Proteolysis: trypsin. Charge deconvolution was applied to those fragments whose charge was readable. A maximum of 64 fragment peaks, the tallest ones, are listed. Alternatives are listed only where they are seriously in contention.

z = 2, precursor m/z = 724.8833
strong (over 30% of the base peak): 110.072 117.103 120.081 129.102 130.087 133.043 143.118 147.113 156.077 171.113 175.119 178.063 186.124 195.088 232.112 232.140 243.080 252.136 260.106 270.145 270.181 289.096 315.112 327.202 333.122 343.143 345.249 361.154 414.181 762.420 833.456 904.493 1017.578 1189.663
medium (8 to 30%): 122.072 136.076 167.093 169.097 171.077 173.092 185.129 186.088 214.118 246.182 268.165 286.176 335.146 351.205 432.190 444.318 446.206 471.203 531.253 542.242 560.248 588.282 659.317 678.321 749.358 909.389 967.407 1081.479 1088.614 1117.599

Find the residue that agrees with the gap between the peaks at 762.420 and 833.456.
That is a gap of 71.036, so it matches alanine (A) (residue mass 71.037).

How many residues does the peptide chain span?
Its length is 14 residues.

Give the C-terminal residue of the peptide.
Lysine, K.

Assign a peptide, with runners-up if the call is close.
VC[Carbamidomethyl]TALAAGC[Carbamidomethyl]TVVVK [99%]

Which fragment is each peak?
129.10 y1-18; 130.09 y1-17; 133.04 imm C(cam); 147.11 y1; 232.11 a2; 246.18 y2; 260.11 b2; 268.17 int. TAL-18; 286.18 int. TAL; 289.10 int. AGC[Carbamidomethyl]; 315.11 int. C[Carbamidomethyl]TA-18; 327.20 int. ALAA; 333.12 int. C[Carbamidomethyl]TA; 343.14 b3-18; 345.25 y3; 361.15 b3; 414.18 b4-18; 432.19 b4; 444.32 y4; 446.21 int. C[Carbamidomethyl]TAL; 762.42 y7; 833.46 y8; 904.49 y9; 1017.58 y10; 1088.61 y11; 1189.66 y12

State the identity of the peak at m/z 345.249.
Assignment for m/z 345.249: y3, i.e. the last 3 residues (VVK), charge 1+.

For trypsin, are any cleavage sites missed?
Missed sites: 0.

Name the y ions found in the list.
y1, y2, y3, y4, y7, y8, y9, y10, y11 and y12.